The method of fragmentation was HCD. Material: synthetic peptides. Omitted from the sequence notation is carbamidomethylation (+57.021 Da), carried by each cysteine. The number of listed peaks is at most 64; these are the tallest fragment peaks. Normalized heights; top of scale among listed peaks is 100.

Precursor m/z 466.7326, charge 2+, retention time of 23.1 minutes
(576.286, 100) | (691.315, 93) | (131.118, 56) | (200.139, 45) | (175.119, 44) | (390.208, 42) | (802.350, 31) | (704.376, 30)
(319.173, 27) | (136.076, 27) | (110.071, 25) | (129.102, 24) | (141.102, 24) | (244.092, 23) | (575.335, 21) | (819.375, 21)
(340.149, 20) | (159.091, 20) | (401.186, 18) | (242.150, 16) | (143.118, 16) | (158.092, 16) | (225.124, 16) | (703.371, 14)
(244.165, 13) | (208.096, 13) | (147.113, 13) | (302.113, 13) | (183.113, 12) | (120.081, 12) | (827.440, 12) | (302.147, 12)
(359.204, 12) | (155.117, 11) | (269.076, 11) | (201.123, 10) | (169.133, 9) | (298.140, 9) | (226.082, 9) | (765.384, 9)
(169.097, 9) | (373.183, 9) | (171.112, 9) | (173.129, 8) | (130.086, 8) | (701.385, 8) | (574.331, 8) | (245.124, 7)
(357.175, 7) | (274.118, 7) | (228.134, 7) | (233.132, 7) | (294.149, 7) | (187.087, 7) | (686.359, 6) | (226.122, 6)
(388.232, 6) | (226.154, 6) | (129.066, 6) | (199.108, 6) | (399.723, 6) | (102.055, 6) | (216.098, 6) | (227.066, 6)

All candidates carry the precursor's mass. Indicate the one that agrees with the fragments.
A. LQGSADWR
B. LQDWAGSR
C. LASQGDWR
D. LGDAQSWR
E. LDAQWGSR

B
Match counts for b and y ions: 4 for A, 8 for B, 2 for C, 5 for D and 3 for E.

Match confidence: 0.99
Identified fragments: 129.066 int AG, 158.092 y1-NH3, 159.091 Imm-W, 175.119 y1, 216.098 int AGS, 225.124 b2-NH3, 242.150 b2, 244.092 int QD, 245.124 y2-NH3, 274.118 int DW-CO, 302.113 int DW, 302.147 y3-NH3, 319.173 y3, 340.149 b3-NH3, 357.175 b3, 373.183 y4-NH3, 390.208 y4, 401.186 y7-H2O²⁺, 576.286 y5, 691.315 y6, 802.350 y7-NH3, 819.375 y7